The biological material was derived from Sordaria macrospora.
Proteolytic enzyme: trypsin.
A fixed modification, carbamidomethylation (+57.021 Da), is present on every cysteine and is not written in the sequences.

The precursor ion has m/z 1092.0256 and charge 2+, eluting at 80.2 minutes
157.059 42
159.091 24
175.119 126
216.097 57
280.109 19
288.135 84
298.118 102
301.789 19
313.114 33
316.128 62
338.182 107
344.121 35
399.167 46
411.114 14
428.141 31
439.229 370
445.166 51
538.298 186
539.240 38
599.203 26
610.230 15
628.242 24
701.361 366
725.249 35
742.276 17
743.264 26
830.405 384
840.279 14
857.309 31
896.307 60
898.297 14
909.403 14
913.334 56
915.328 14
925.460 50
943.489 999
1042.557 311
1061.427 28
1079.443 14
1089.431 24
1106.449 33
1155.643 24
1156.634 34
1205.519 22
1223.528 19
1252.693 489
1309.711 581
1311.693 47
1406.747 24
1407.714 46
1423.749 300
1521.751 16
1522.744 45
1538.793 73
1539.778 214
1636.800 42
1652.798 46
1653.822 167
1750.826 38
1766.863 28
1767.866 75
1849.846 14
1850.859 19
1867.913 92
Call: EWTNNDNGPLVLEYVTYR
Estimated probability: 99%
PTMs: none | Chemical formula: C98H143N25O32 | Error: +1.6 ppm | Matched intensity: 79% | From protein: Pyruvate dehydrogenase E1 component subunit alpha, mitochondrial (SMACR_05316, A0A8S8ZWJ1) | Taxon: Sordaria macrospora | Residues whose order the peaks leave open: E1-W2
Explained peaks:
- y_1, 175.119
- y_2, 338.182
- y_3, 439.229
- y_4, 538.298
- y_5, 701.361
- y_6, 830.405
- y_7, 943.489
- y_8, 1042.557
- y_9, 1155.643
- y_10, 1252.693
- y_11, 1309.711
- y_12, 1423.749
- y_13, 1538.793
- y_15, 1766.863
- y_16, 1867.913
- b_2, 316.128
- y_13-NH3, 1521.751
- b_2-H2O, 298.118
- b_3-H2O, 399.167
- b_5-NH3, 628.242
- b_6-H2O, 742.276
- b_6-NH3, 743.264
- b_7-NH3, 857.309
- b_8-H2O, 913.334
- b_11-NH3, 1223.528
- a_2, 288.135
- internal-TN, 216.097
- internal-NND, 344.121
- internal-TNND, 445.166
- imm. W, 159.091